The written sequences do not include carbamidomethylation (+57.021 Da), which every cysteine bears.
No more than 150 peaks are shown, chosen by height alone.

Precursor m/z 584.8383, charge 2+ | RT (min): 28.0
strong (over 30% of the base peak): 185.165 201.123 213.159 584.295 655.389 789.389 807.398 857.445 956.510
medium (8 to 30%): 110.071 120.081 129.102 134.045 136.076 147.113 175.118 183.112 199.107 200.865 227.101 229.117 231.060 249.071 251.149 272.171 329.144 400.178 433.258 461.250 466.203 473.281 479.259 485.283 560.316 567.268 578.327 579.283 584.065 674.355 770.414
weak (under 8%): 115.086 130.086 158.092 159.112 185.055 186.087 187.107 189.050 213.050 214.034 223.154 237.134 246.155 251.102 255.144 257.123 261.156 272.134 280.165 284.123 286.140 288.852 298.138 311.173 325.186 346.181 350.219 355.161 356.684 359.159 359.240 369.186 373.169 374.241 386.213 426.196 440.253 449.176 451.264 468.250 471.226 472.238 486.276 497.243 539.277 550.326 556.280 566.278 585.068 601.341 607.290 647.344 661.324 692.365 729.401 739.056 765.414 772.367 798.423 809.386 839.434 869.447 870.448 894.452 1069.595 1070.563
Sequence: VLVSDGLVNPR
Confidence in the match: very strong, 99%
Elemental formula: C51H89N15O16; Share of listed intensity explained: 37%; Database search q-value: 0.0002; Protein match: LOW QUALITY PROTEIN: nidogen-2 (LOC408797, A0A7M7L2C4); Residues: 1259-1269; Organism: Apis mellifera; Measured neutral mass: 1167.662 Da; Order not shown by the fragments: G6-L7
Peak assignments: y1-NH3 = 158.092 | int VS-CO = 159.112 | y1 = 175.118 | a2 = 185.165 | int VS = 187.107 | b2 = 213.159 | y2-NH3 = 255.144 | y2 = 272.171 | int DGL = 286.140 | int VNP = 311.173 | y3-NH3 = 369.186 | int SDGL = 373.169 | y3 = 386.213 | y4-NH3 = 468.250 | y4 = 485.283 | y6 = 655.389 | y7 = 770.414 | y8-H2O = 839.434 | y8 = 857.445 | y9 = 956.510 | y10 = 1069.595

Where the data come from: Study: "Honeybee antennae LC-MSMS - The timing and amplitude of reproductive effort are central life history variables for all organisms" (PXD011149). Sample source (organism): Apis mellifera. Enzyme used for proteolysis: trypsin. For these measurements the instrument was Q Exactive.